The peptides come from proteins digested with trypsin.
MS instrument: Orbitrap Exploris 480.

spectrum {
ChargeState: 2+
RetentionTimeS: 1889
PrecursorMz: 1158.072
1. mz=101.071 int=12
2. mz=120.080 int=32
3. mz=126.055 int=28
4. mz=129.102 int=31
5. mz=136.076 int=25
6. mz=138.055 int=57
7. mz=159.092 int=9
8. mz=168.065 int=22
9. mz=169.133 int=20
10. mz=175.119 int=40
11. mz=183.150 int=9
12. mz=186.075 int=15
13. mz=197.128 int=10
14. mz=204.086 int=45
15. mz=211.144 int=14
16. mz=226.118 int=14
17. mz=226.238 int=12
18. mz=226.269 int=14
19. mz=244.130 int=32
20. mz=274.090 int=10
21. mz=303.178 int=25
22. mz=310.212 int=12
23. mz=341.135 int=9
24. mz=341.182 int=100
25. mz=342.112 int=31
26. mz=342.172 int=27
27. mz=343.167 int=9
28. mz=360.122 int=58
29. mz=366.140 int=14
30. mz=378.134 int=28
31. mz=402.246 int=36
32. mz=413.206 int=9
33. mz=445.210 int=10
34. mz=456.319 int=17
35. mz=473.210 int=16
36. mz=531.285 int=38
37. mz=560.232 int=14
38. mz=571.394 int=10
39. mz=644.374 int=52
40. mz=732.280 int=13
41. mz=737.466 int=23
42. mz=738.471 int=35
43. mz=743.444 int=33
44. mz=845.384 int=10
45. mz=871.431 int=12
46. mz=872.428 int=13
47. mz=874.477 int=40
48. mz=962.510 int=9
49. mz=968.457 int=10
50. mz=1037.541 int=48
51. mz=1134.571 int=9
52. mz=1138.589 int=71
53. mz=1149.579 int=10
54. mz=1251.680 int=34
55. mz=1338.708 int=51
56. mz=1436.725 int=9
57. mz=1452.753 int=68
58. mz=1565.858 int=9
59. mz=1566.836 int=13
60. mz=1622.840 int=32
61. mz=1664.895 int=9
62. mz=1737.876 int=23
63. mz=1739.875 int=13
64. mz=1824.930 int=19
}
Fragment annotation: [(101.071, "Q immonium"), (136.076, "Y immonium"), (175.119, "y1"), (303.178, "y2"), (360.122, "b3-H2O"), (378.134, "b3"), (402.246, "y3"), (473.210, "b4-H2O"), (531.285, "y4"), (560.232, "b5-H2O"), (644.374, "y5"), (732.280, "b7-H2O"), (743.444, "y6"), (845.384, "b8-H2O"), (874.477, "y7"), (1037.541, "y8"), (1138.589, "y9"), (1251.680, "y10"), (1338.708, "y11"), (1452.753, "y12"), (1565.858, "y13"), (1622.840, "y14"), (1737.876, "y15"), (1824.930, "y16")]
Best hit: ETM[+15.9949]LSDGLNSLTYMVLEVQR
Match probability: 99%
Modifications: oxidation on M3
Elemental formula: C98H163N25O35S2
Calculated monoisotopic mass: 2314.1185 Da